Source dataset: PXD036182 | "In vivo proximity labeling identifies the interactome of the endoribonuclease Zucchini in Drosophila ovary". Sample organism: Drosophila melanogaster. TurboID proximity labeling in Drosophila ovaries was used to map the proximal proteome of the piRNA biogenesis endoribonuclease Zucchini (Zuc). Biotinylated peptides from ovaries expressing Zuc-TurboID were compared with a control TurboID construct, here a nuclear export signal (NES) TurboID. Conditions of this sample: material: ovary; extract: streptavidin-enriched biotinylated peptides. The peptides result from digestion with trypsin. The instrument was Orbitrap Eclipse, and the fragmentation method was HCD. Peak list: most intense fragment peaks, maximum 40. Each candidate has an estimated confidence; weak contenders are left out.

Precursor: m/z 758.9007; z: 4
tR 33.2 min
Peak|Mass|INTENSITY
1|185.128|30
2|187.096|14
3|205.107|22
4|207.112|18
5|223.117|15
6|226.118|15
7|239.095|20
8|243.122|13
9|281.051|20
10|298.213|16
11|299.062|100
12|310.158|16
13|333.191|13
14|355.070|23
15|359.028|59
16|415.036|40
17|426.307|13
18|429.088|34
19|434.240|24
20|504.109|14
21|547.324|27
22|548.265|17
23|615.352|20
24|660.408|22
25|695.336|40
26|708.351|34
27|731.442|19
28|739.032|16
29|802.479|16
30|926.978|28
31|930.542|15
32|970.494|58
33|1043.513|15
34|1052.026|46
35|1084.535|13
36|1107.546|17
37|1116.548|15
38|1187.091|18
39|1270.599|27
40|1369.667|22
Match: AYKALIAAQYSGAQVKVADNFKFGETNK - strong
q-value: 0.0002
Protein match: Elongation factor 1-gamma (eEF1gamma, Q9NJH0)
Residues: 15-42
Taxon: Drosophila melanogaster
Measured neutral mass: 3031.574 Da
Order not fixed by the main ion series: A1-A4, Y10-S11, G12-K16, A18-D19, F21-K22, G24-K28
Peaks accounted for: y5 548.27; y6 695.34; y8 970.49; y9 1084.54; y11 1270.60; y12 1369.67; y17(2+) 926.98; y19(2+) 1052.03; y22(2+) 1187.09; b4 434.24; b5 547.32; b6 660.41; b7 731.44; b8 802.48; b9 930.54; y19-NH3(2+) 1043.51; y20-NH3(2+) 1107.55; a2 207.11; int(AL) 185.13; int(ALI) 298.21; int(KFG) 333.19; int(KALI) 426.31